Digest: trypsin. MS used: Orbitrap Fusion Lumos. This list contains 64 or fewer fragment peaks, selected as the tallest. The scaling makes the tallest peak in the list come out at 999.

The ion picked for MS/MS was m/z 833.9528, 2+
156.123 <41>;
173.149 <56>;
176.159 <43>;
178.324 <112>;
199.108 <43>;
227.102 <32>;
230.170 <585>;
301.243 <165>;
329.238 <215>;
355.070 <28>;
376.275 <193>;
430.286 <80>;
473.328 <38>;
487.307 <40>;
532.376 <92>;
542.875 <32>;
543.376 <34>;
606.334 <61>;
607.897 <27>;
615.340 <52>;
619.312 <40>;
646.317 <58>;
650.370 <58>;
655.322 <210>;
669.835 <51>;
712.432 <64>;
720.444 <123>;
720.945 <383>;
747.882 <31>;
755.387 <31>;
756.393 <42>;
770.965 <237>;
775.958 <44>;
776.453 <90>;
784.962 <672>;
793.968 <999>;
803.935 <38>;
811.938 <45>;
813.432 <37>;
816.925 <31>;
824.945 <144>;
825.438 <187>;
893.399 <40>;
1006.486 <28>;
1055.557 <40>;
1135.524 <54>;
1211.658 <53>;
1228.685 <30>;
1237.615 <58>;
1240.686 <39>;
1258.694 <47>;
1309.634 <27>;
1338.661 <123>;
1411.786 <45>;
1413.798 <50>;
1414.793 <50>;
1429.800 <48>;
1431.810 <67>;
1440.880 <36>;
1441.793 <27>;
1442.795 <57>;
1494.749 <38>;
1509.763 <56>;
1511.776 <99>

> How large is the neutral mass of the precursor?
M = (m/z − 1.00728) × 2 = 1665.891 Da.

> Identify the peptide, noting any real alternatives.
[TMT6plex]-VTGYY[Phospho]IERK[TMT6plex]
Probability: 0.98
Competing matches: none in contention

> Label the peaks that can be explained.
230.170  intact tag
301.243  a1
329.238  b1
376.275  y1
430.286  b2
487.307  b3
532.376  y2
619.312  y7^2
646.317  b8^2
650.370  b4
669.835  y8^2
784.962  parent-H3PO4^2
824.945  parent-H2O^2
825.438  parent-NH3^2
893.399  b5
1006.486  b6
1135.524  b7
1237.615  y7
1338.661  y8

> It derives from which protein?
Titin (Ttn, A2ASS6), residues 32150 to 32158.

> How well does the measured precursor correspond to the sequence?
Theory gives m/z 833.9521; the error is then +0.8 ppm.

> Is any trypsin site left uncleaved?
1 left uncut: after R8.

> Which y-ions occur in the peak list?
y1, y2, y7 and y8.